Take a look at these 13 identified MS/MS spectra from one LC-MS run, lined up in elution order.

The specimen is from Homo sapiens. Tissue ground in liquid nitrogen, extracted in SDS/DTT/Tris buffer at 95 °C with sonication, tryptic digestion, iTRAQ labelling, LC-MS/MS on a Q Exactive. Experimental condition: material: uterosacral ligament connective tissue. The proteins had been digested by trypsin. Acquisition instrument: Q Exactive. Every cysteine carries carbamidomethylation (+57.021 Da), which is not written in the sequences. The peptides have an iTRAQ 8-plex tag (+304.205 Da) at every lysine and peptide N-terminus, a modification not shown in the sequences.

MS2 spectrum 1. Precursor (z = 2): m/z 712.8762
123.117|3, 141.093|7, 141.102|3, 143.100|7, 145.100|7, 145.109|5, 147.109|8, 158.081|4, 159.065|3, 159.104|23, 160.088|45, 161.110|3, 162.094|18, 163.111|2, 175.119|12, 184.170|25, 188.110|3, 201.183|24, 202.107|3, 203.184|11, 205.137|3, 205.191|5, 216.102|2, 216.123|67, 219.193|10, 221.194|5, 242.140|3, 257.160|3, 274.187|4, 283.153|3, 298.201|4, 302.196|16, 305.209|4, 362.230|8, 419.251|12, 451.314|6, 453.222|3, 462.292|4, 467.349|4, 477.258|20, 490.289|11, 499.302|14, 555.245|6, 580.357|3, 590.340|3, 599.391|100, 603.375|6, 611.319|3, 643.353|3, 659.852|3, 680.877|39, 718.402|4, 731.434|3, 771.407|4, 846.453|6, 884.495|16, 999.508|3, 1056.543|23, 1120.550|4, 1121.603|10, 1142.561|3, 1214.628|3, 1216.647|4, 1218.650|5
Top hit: GDLQSQAM(+15.99)VR (fairly high, 90%)
Share of listed intensity explained: 18%
From protein: Collagen alpha-1(XIV) chain (COL14A1, Q05707)
Fragment assignments: 175.119 y1, 257.160 y2-NH3, 274.187 y2, 305.209 whole tag, 362.230 b1, 477.258 b2, 590.340 b3, 643.353 y6-CH4SO, 680.877 precursor-CH4SO^2, 718.402 b4, 771.407 y7-CH4SO, 884.495 y8-CH4SO

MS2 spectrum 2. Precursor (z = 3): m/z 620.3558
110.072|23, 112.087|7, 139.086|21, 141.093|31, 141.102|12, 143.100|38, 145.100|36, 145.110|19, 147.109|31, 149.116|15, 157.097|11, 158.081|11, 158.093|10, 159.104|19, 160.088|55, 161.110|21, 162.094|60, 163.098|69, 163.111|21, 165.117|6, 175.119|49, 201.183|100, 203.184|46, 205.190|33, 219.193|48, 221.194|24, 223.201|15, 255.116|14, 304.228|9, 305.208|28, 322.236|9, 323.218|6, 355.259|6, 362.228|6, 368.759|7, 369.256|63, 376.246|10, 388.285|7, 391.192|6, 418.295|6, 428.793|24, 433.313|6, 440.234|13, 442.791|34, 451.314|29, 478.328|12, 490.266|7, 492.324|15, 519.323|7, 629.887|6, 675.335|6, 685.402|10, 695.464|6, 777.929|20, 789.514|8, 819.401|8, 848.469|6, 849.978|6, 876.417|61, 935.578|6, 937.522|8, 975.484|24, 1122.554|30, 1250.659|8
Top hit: KFVGGSGQVSER (high, 99%)
Share of listed intensity explained: 24%
Fragment assignments: 112.087 R-NH3 immonium, 158.093 y1-NH3, 175.119 y1, 369.256 b1^2, 391.192 y3, 442.791 b2^2, 490.266 y4, 492.324 b3^2, 675.335 y6, 685.402 b8^2, 819.401 y8, 876.417 y9, 975.484 y10, 1122.554 y11

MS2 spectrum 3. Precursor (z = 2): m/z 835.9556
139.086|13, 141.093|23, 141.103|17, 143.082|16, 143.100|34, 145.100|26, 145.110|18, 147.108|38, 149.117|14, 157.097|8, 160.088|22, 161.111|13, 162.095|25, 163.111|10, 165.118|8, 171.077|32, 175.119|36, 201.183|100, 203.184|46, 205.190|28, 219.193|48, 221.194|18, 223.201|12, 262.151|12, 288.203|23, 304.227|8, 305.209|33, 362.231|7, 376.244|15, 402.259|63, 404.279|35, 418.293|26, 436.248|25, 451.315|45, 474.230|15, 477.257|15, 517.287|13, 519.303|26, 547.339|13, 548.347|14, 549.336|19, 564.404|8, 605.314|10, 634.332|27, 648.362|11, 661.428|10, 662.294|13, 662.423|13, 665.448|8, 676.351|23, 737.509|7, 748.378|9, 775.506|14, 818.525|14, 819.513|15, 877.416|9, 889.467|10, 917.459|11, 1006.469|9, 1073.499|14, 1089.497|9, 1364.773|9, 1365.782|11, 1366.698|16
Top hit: VDDNEETIK (fairly high, 90%)
Share of listed intensity explained: 17%
From protein: Adenylate kinase isoenzyme 1 (AK1, P00568)
Fragment assignments: 305.209 whole tag, 404.279 b1, 451.315 y1, 519.303 b2, 564.404 y2, 634.332 b3, 665.448 y3, 748.378 b4, 877.416 b5, 1006.469 b6, 1089.497 b7-H2O

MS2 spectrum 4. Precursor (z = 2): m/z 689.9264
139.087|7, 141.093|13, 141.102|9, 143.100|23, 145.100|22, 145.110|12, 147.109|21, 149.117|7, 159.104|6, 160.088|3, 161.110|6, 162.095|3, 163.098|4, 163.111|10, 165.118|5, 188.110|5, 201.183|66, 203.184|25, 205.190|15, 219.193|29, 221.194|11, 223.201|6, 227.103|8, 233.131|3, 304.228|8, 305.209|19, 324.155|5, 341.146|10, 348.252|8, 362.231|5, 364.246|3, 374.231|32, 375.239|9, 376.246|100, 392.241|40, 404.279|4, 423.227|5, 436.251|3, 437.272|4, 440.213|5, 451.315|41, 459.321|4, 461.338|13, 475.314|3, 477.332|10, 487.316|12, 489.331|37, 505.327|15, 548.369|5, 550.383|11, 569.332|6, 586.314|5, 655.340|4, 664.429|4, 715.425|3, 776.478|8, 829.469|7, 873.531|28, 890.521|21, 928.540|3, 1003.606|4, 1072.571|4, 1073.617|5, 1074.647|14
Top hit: ALPENVK (fairly high, 95%)
Share of listed intensity explained: 34%
Fragment assignments: 305.209 whole tag, 341.146 internal PEN, 348.252 a1, 376.246 b1, 440.213 internal PENV, 451.315 y1, 461.338 a2, 489.331 b2, 550.383 y2, 664.429 y3, 715.425 b4, 829.469 b5, 890.521 y5, 928.540 b6, 1003.606 y6

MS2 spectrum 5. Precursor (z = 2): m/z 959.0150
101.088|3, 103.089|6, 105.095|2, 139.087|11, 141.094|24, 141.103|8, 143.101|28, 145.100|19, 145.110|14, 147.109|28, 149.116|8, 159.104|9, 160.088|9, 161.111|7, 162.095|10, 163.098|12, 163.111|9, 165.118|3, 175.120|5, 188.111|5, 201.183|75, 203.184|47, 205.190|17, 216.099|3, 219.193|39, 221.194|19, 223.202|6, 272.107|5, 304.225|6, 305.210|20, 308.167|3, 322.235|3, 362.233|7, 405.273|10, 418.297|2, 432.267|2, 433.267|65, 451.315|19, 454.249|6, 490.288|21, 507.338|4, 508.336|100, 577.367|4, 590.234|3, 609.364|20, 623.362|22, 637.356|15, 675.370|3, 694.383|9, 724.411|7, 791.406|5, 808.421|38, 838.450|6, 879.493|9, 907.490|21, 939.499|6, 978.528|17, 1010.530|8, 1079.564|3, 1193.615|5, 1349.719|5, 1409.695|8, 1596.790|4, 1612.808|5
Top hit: QGFGNVATNTDGK (high, 99%)
Share of listed intensity explained: 47%
From protein: Fibrinogen beta chain (FGB, P02675)
Fragment assignments: 216.099 internal TN, 305.210 whole tag, 405.273 a1, 433.267 b1, 451.315 y1, 490.288 b2, 508.336 y2, 609.364 a3, 623.362 y3, 637.356 b3, 694.383 b4, 724.411 y4, 808.421 b5, 838.450 y5, 879.493 a6, 907.490 b6, 939.499 y6, 978.528 b7, 1010.530 y7, 1079.564 b8, 1193.615 b9, 1409.695 b11

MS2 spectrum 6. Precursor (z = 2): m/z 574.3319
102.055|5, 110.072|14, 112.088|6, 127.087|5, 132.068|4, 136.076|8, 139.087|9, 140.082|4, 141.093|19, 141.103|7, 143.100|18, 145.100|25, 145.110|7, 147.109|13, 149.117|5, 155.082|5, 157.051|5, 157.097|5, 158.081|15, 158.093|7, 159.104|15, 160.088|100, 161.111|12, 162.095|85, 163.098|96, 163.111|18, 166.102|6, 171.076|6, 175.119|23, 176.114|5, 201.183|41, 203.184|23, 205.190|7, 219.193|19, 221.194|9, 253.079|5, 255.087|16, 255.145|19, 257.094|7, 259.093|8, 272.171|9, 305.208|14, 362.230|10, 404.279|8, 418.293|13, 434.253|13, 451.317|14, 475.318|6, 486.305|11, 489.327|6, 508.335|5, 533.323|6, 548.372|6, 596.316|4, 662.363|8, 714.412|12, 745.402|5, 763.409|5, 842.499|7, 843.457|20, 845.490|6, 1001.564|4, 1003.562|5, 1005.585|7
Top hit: EVETLPR (fairly high, 90%)
Share of listed intensity explained: 14%
From protein: Utrophin (UTRN, P46939)
Fragment assignments: 102.055 E immonium, 112.088 R-NH3 immonium, 158.093 y1-NH3, 175.119 y1, 255.145 y2-NH3, 272.171 y2, 434.253 b1, 486.305 y4, 533.323 b2, 662.363 b3, 714.412 y6, 745.402 b4-H2O, 763.409 b4

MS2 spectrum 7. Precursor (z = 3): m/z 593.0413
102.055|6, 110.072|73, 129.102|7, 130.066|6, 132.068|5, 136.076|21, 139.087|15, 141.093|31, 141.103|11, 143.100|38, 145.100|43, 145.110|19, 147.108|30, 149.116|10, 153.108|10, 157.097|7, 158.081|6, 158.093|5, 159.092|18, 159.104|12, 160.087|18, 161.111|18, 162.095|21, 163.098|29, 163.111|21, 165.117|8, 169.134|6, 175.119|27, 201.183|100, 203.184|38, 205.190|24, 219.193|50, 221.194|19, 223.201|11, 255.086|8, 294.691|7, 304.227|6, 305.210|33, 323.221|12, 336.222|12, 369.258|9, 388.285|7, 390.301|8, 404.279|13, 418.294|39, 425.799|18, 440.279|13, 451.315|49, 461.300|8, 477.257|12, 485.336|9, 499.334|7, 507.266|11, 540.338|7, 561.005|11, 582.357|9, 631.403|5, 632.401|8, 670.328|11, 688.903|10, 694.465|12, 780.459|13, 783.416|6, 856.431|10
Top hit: IKFPTMK (fairly high, 90%)
Share of listed intensity explained: 15%
From protein: Neuroblast differentiation-associated protein AHNAK (AHNAK, Q09666)
Fragment assignments: 305.210 whole tag, 390.301 a1, 418.294 b1, 425.799 b2^2, 451.315 y1, 499.334 b3^2, 582.357 y2, 780.459 y4

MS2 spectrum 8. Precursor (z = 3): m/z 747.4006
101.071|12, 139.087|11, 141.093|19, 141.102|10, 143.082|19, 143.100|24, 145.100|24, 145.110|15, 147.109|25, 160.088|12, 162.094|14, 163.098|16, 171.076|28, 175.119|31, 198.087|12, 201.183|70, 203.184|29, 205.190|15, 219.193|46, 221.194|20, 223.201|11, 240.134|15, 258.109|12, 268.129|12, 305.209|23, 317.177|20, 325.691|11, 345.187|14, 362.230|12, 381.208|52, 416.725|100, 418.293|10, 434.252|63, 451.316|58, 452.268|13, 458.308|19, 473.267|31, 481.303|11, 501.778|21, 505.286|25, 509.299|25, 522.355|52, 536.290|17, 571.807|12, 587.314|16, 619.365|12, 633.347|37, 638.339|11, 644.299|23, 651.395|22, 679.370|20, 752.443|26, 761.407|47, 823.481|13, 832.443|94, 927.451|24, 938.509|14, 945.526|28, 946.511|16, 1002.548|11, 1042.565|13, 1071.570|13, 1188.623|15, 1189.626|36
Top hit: EAQQALGSAAADATEAK (high, 99%)
Share of listed intensity explained: 33%
From protein: Laminin subunit gamma-1 (LAMC1, P11047)
Fragment assignments: 101.071 Q immonium, 258.109 internal AAD, 434.252 b1, 451.316 y1, 505.286 b2, 522.355 y2, 633.347 b3, 651.395 y3, 752.443 y4, 761.407 b4, 823.481 y5, 832.443 b5, 938.509 y6, 945.526 b6, 1002.548 b7, 1071.570 b8-H2O

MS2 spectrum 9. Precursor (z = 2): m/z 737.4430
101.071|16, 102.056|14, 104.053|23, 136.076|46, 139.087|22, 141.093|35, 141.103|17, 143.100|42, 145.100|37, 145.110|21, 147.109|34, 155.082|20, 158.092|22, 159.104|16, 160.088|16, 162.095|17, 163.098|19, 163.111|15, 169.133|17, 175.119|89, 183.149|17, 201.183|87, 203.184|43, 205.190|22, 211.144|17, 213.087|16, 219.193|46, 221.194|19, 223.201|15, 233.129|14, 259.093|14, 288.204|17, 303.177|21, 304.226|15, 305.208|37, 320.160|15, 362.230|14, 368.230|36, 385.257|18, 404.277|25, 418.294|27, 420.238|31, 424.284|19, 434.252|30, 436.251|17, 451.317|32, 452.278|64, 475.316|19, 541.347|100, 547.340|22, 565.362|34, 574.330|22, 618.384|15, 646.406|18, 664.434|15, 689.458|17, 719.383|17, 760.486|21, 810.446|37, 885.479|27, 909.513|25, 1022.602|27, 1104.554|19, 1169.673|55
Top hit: FLVGPDGVPLR (high, 99%)
Share of listed intensity explained: 29%
From protein: Glutathione peroxidase 1 (GPX1, P07203)
Fragment assignments: 158.092 y1-NH3, 175.119 y1, 288.204 y2, 368.230 y3-NH3, 385.257 y3, 424.284 a1, 452.278 b1, 541.347 y5, 565.362 b2, 664.434 b3, 810.446 y8, 909.513 y9, 1022.602 y10

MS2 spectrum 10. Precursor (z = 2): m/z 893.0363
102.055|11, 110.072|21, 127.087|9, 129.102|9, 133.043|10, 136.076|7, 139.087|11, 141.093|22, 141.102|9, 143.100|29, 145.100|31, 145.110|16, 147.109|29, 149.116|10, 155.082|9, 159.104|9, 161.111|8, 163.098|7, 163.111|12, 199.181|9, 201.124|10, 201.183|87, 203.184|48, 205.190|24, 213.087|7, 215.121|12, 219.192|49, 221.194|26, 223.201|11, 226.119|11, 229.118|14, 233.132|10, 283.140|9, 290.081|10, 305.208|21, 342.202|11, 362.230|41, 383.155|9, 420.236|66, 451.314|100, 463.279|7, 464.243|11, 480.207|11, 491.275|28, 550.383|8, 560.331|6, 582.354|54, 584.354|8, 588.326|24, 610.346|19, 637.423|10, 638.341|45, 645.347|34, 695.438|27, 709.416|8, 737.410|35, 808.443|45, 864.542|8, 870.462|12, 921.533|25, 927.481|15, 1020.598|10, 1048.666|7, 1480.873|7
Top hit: DAFVAIVQSVK (high, 99%)
Share of listed intensity explained: 34%
From protein: Annexin A6 (ANXA6, P08133)
Fragment assignments: 305.208 whole tag, 420.236 b1, 451.314 y1, 463.279 a2, 491.275 b2, 550.383 y2, 610.346 a3, 637.423 y3, 638.341 b3, 709.416 a4, 737.410 b4, 808.443 b5, 864.542 y5, 921.533 b6, 1020.598 b7, 1048.666 y7

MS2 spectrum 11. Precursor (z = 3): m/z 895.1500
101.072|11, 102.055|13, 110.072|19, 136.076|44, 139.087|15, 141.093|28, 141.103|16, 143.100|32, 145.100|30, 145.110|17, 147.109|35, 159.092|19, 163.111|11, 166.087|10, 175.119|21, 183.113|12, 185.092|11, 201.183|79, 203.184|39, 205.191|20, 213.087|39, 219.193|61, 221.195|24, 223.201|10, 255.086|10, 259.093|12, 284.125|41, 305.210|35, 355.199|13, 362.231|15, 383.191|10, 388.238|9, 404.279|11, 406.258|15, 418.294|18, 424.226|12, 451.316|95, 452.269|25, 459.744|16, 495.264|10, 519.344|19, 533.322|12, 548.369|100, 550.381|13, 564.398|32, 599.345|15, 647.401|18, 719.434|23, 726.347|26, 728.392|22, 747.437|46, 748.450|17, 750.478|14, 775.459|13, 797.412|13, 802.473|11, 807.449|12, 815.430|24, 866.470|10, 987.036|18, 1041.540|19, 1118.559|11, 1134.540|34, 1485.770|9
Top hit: TIQQCCENILLNAAWLK (fairly high, 90%)
Share of listed intensity explained: 20%
From protein: Puromycin-sensitive aminopeptidase (NPEPPS, P55786)
Fragment assignments: 101.072 Q immonium, 102.055 E immonium, 159.092 W immonium, 305.210 whole tag, 406.258 b1, 451.316 y1, 519.344 b2, 564.398 y2, 647.401 b3, 750.478 y3, 775.459 b4, 866.470 y12-NH3^2

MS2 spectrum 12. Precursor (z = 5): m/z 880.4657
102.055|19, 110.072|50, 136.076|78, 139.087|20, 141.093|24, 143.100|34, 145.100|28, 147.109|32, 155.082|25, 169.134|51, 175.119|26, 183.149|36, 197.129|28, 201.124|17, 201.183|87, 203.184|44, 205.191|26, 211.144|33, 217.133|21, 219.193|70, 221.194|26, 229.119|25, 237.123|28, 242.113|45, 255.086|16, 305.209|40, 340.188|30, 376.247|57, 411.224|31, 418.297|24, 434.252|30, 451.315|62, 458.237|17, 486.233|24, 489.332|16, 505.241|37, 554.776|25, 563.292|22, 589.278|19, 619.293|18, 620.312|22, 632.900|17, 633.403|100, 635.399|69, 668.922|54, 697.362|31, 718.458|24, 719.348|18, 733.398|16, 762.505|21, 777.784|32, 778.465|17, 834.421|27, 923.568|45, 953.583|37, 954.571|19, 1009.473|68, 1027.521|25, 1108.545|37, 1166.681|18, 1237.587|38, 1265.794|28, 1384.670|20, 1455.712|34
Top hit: EEGPYEVEVTYDGVPVPGSPFPLEAVAPTKPSK (fairly high, 90%)
Share of listed intensity explained: 42%
From protein: Filamin-A (FLNA, P21333)
Fragment assignments: 102.055 E immonium, 136.076 Y immonium, 242.113 internal PGS, 305.209 whole tag, 340.188 internal PLE, 411.224 internal PLEA, 434.252 b1, 451.315 y1, 486.233 internal PGSPF, 563.292 b2, 620.312 b3, 633.403 y6^2, 635.399 y3, 668.922 y7^2, 718.458 y8^2, 777.784 y17^3, 923.568 y12^2, 1009.473 b6, 1108.545 b7, 1237.587 b8, 1265.794 y6

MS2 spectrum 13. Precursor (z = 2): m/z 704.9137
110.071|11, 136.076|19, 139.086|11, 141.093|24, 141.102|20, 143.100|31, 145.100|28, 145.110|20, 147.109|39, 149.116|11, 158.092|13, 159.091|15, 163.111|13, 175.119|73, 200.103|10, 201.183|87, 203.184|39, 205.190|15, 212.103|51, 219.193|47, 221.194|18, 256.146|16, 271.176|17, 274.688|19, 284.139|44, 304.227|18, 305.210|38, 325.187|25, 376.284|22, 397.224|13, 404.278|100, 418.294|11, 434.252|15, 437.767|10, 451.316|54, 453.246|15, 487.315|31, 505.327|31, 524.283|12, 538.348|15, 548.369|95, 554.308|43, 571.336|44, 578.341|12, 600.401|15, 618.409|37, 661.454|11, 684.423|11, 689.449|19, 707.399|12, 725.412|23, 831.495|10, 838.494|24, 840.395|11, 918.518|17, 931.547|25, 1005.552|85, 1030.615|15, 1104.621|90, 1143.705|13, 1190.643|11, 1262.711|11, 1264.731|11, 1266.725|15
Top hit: VSSFLPWIR (high, 99%)
Share of listed intensity explained: 32%
From protein: Cathepsin G (CTSG, P08311)
Fragment assignments: 158.092 y1-NH3, 159.091 W immonium, 175.119 y1, 271.176 y2-NH3, 305.210 whole tag, 376.284 a1, 397.224 internal LPW, 404.278 b1, 554.308 y4-NH3, 571.336 y4, 578.341 b3, 684.423 y5, 707.399 b4-H2O, 725.412 b4, 831.495 y6, 838.494 b5, 918.518 y7, 1005.552 y8